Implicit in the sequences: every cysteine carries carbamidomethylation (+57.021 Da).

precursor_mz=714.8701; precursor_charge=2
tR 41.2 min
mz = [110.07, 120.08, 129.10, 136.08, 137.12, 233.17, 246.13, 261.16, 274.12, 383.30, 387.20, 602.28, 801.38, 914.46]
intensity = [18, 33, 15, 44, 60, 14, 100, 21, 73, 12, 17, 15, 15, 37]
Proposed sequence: CLLQIQASSGESK[Label:13C(6)15N(2)]
Assignment confidence: highly likely
Calculated monoisotopic mass: 1427.7170 Da
Precursor mass error: +6.1 ppm
Backbone bonds with an ion: 5 of 12
Protein match: Mitochondrial carnitine/acylcarnitine carrier protein (SLC25A20, O43772)
Precursor neutral mass: 1427.726 Da
Fragment ions:
y1-18	137.12
a2	246.13
b2	274.12
b3	387.20
y6	602.28
y8	801.38
b8	914.46

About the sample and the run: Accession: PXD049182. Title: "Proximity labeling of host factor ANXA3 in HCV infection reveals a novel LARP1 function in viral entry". Experimental condition: organism: Homo sapiens; hepatitis C virus; strain: Huh7.5; material: cell lysate streptavidin pull-down; extract: biotinylated proteins, streptavidin enrichment, in-gel trypsin digest. Proteins were proteolysed with trypsin. Precursors were fragmented using HCD; instrument: Q Exactive.